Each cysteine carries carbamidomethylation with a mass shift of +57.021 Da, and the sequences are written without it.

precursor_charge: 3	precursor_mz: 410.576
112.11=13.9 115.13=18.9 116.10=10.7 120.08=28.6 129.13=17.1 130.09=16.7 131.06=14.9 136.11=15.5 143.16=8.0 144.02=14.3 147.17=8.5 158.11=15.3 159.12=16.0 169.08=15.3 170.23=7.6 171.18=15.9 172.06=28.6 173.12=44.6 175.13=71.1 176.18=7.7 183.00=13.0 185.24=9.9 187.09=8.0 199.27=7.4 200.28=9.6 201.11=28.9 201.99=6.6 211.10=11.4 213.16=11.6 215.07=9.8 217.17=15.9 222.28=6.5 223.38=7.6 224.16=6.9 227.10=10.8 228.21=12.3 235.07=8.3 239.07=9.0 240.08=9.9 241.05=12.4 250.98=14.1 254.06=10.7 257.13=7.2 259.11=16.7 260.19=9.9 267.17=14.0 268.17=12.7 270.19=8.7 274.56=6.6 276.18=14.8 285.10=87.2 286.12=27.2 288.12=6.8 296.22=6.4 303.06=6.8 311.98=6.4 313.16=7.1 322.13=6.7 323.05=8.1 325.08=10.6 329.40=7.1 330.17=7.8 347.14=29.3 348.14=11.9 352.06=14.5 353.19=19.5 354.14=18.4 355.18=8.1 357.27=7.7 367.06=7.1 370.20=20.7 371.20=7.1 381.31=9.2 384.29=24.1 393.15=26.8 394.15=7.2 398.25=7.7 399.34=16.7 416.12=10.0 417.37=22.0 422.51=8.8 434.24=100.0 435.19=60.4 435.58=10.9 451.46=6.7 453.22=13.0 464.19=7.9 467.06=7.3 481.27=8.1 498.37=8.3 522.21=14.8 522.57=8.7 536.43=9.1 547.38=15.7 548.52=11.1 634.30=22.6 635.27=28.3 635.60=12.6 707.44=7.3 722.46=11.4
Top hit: INGIVVSLSATR
Chance of being right: 0.99
Modifications: none
Formula: C53H96N16O17
Intensity explained: 24%
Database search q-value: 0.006
Neutral mass: 1228.706 Da
Fragment matches: y1+ = 175.13; b2-NH3+ = 211.10; a3+ = 257.13; y2-NH3+ = 259.11; y2+ = 276.18; b3+ = 285.10; y3-NH3+ = 330.17; y3+ = 347.14; b4+ = 398.25; y4+ = 434.24; y6+ = 634.30

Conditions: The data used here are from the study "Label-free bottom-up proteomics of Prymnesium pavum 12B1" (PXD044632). Biological source: Prymnesium parvum. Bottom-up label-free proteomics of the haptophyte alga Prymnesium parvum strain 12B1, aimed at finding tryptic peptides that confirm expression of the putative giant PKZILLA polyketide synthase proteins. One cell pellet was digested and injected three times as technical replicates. The peptides come from proteins digested with trypsin. MS/MS on Orbitrap Fusion, fragmentation by HCD. The fragment scans are low resolution (about ±0.5 m/z).